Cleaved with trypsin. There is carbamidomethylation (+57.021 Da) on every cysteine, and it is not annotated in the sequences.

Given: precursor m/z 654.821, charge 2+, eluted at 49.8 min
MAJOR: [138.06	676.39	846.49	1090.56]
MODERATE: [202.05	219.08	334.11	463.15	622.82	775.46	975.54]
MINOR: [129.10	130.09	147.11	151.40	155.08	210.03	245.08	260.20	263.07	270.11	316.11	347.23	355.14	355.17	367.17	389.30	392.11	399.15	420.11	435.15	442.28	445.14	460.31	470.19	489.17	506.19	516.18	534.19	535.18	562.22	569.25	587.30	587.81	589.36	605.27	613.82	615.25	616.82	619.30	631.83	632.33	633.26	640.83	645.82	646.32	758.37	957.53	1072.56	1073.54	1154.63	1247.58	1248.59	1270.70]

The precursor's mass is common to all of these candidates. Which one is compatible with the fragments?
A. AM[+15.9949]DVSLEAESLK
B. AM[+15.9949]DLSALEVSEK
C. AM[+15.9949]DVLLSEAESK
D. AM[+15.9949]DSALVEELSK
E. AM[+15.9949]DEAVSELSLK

E
Matched fragment ions of the b and y series: 8 for A, 7 for B, 6 for C, 8 for D and 16 for E.

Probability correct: 99%
Annotation: 129.10 [y1-H2O]; 130.09 [y1-NH3]; 147.11 [y1]; 155.08 [b2-CH4SO]; 219.08 [b2]; 245.08 [internal DE]; 260.20 [y2]; 263.07 [internal M[+15.9949]D]; 270.11 [b3-CH4SO]; 316.11 [internal DEA]; 334.11 [b3]; 347.23 [y3]; 392.11 [internal M[+15.9949]DE]; 399.15 [b4-CH4SO]; 435.15 [a4]; 445.14 [b4-H2O]; 460.31 [y4]; 463.15 [b4]; 470.19 [b5-CH4SO]; 506.19 [a5]; 516.18 [b5-H2O]; 534.19 [b5]; 569.25 [b6-CH4SO]; 587.30 [y11-CH4SO++]; 587.81 [y11-CH4SO++ iso1]; 589.36 [y5]; 605.27 [a6]; 615.25 [b6-H2O]; 619.30 [y11++]; 622.82 [parent-CH4SO++]; 633.26 [b6]; 645.82 [parent-H2O++]; 646.32 [parent-H2O++ iso1]; 676.39 [y6]; 775.46 [y7]; 846.49 [y8]; 957.53 [y9-H2O]; 975.54 [y9]; 1072.56 [y10-H2O]; 1073.54 [y10-NH3]; 1090.56 [y10]